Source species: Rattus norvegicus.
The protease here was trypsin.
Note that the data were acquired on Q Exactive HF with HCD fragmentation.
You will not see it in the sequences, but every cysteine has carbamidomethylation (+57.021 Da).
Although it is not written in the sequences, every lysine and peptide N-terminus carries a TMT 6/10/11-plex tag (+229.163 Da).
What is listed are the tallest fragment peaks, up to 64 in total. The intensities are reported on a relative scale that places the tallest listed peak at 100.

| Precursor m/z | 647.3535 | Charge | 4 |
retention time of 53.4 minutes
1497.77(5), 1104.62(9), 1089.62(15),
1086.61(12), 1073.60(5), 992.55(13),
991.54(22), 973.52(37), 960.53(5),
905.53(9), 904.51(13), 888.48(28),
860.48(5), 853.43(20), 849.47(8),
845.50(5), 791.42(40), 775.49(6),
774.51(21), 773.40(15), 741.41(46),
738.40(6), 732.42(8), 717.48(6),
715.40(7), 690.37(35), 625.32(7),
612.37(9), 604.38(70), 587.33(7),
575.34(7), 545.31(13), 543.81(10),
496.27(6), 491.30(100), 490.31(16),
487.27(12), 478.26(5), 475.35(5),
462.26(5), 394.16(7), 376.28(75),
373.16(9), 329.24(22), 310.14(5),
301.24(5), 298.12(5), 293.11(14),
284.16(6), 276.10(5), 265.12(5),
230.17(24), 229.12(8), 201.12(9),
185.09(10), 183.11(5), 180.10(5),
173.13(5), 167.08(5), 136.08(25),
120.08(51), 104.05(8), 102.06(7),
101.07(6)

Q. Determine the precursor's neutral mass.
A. 2585.385 Da, from (m/z − 1.00728) × 4.

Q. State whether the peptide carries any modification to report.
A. No, none to report.

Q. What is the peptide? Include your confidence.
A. MTLDTLSIYETPSMGLLDK, probability 0.99

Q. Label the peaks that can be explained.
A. 376.28 is y1, 491.30 is y2, 604.38 is y3, 717.48 is y4, 774.51 is y5, 905.53 is y6, 992.55 is y7, 1089.62 is y8, 545.31 is y8++, 462.26 is b2, 575.34 is b3, 690.37 is b4, 791.42 is b5, 904.51 is b6, 991.54 is b7, 1104.62 is b8, 1497.77 is b11, 587.33 is y9-NH3++, 773.40 is b5-H2O, 973.52 is b7-H2O, 1086.61 is b8-H2O, 167.08 is PS-H2O internal, 173.13 is LS-CO internal, 183.11 is LS-H2O internal, 185.09 is PS internal, 201.12 is LS internal, 229.12 is LD internal, 265.12 is YE-CO internal, 276.10 is SMG internal, 293.11 is YE internal, 373.16 is PSMG internal, 394.16 is YET internal, 102.06 is immonium E, 104.05 is immonium M, 136.08 is immonium Y, 230.17 is cleaved tag

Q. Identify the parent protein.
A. Eukaryotic translation initiation factor 3 subunit B (Eif3b, Q4G061), residues 424 to 442.